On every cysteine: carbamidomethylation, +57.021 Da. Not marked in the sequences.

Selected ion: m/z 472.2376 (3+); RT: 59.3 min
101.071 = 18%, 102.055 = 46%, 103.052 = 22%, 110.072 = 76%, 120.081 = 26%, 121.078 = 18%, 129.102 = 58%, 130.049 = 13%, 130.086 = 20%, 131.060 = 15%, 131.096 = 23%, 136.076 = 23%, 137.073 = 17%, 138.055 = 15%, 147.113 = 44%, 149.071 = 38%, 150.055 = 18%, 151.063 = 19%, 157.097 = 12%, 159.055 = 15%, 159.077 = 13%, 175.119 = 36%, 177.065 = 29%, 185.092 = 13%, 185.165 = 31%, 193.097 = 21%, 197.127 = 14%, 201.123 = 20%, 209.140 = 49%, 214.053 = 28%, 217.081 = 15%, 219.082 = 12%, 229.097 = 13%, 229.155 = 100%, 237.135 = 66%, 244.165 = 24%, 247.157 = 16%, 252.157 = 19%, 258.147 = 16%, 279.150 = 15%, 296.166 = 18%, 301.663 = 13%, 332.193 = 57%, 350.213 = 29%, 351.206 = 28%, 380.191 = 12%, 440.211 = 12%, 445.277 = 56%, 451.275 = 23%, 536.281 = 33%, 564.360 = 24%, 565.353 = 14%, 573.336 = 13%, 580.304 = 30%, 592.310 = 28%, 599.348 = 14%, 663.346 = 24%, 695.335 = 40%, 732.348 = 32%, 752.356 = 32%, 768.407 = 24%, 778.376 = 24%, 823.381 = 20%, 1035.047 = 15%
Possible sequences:
1. HVIGETDAM(+15.99)IGQK (99%)
Modifications: oxidation on M9
Chemical formula: C59H99N17O21S
Monoisotopic mass: 1413.6922 Da
Precursor error: -0.9 ppm
Matched intensity: 42%
Cleavages seen: 9 of 12
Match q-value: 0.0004
Protein match: Triosephosphate isomerase (LOC112293281, A0A2K1J847)
Ions assigned:
110.07,imm(H)
237.14,b2
129.10,y1-H2O
332.19,y3
445.28,y4
209.14,a2
102.06,imm(E)
147.11,y1
536.28,b5
752.36,b7
350.21,b3
592.31,y5
778.38,y7
663.35,y6
130.09,y1-NH3
823.38,b8
101.07,imm(Q)
258.15,y2-NH3
599.35,y6-CH4SO
440.21,y8++

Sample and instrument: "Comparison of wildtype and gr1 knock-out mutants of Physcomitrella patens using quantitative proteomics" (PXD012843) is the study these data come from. The sample is from Physcomitrium patens. Conditions of this sample: material: protonema; treatment: high light; time: 1 h; mixed genotypes: wild type background (plastid roGFP2 sensor line) and gr1 knockout. Digestion protease: trypsin. The instrument in this experiment was Q Exactive; ions were fragmented by HCD.